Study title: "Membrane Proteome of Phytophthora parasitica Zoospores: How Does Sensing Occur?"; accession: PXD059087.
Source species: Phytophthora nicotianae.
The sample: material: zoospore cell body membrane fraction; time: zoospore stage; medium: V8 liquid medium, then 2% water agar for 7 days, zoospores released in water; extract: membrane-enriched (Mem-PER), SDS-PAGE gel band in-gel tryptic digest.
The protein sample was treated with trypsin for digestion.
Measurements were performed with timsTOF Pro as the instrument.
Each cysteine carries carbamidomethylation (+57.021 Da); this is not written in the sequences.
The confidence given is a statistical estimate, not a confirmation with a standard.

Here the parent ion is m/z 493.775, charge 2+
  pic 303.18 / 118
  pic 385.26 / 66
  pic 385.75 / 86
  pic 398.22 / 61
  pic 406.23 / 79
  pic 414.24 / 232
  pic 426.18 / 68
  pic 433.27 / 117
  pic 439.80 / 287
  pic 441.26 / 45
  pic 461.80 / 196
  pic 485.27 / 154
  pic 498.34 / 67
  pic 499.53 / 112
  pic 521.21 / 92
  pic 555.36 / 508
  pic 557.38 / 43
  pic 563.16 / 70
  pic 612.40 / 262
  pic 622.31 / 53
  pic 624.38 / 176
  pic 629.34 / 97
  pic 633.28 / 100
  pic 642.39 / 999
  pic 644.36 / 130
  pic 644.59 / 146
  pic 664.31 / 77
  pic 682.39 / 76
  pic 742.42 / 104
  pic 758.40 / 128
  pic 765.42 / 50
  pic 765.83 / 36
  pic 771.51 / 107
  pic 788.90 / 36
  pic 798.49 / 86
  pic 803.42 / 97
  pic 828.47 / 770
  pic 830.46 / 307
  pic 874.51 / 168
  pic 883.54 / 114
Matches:
1. SAWSGIRPL (almost certain)
Calculated monoisotopic mass: 985.5345 Da
Intensity explained: 47%
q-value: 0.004
Protein: Glycerol-3-phosphate dehydrogenase (AM587_10005591, W2GX94)
Protein positions: 392-400
Order taken from the database: S1-A2, P8-L9
Fragment assignments: 385.26 -> y3, 498.34 -> y4, 555.36 -> y5, 642.39 -> y6, 828.47 -> y7, 758.40 -> b7, 624.38 -> y6-H2O, 406.23 -> y7-NH3^2, 441.26 -> y8-H2O^2, 414.24 -> internal SGIR